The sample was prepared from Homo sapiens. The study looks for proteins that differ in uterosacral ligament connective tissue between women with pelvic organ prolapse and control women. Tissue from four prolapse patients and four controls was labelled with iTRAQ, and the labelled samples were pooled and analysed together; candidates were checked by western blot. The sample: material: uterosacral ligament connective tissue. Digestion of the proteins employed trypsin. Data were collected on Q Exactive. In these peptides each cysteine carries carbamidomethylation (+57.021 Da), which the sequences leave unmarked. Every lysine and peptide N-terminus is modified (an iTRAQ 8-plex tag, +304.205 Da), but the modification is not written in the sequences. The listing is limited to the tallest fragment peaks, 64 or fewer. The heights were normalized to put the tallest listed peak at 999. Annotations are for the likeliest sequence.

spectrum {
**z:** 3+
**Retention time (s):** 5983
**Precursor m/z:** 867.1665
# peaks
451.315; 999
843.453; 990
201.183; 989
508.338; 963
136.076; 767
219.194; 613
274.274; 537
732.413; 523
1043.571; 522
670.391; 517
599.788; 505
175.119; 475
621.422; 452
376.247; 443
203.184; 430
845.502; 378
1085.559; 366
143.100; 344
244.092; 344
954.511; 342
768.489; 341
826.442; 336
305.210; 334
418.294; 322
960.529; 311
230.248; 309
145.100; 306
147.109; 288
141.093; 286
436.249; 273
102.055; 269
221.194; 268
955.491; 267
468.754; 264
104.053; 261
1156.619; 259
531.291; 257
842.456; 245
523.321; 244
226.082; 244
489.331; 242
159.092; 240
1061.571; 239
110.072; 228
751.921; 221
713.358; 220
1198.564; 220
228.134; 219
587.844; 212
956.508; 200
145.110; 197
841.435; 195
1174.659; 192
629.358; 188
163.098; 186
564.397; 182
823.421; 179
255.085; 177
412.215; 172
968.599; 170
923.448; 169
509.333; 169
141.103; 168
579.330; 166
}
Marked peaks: imm. E at 102.06, whole tag at 305.21, b(1) at 376.25, y(1) at 451.32, b(2) at 489.33, y(2) at 508.34, y(3) at 621.42, b(4) at 732.41, y(4) at 768.49, b(5) at 845.50, b(6) at 960.53, y(6) at 968.60, b(7)-H2O at 1043.57, b(7) at 1061.57, b(8) at 1174.66
Peptide call: AIENIDTLTNLESLFLGK - very high, 99%
Theoretical neutral mass: 2598.4730 Da
Intensity explained: 29%
Backbone bonds with an ion: 12 of 17
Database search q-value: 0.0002
Source protein: Protein phosphatase 1 regulatory subunit 7 (PPP1R7, Q15435)
Position in protein: 200-217
Species: Homo sapiens
Measured neutral mass: 2598.478 Da
Order not shown by the fragments: E3-N4, T9-E12, S13-L14